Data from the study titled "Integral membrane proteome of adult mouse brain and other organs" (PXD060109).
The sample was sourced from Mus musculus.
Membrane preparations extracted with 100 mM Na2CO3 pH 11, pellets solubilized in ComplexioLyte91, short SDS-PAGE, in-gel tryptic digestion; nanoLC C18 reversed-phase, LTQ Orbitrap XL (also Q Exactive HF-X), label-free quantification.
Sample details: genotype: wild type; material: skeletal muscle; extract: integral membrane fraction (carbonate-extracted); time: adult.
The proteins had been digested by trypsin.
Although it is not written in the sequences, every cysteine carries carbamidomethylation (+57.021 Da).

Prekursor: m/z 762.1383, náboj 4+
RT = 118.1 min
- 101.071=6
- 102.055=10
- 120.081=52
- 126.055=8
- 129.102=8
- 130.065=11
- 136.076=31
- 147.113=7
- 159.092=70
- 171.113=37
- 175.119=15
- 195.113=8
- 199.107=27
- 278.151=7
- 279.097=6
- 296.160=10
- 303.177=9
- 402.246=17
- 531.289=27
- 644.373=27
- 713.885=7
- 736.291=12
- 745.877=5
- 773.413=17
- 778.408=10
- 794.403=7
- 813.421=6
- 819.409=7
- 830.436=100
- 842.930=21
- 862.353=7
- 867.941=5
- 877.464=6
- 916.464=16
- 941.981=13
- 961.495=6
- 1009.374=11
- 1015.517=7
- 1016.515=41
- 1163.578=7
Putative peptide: TPPPPPPKKEEAGGAGLEEFWGELEVQR
Probability correct: 0.90
PTMs: none
Molecular formula: C138H209N35O43
Explained intensity: 73%
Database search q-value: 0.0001
Protein: Ryanodine receptor 1 (Ryr1, E9PZQ0)
Position in protein: 4519-4546
Taxon: Mus musculus
Residues the ladder does not order: T1-P2, P4-E18
Interpreted peaks:
- 101.071: imm. Q
- 102.055: imm. E
- 120.081: imm. F
- 159.092: imm. W
- 171.113: a2
- 175.119: y1
- 195.113: PP internal
- 199.107: b2
- 278.151: b3-H2O
- 296.160: b3
- 303.177: y2
- 402.246: y3
- 531.289: y4
- 644.373: y5
- 773.413: y6
- 830.436: y7
- 877.464: b18++
- 941.981: b19++
- 1015.517: b20++
- 1016.515: y8
- 1163.578: y9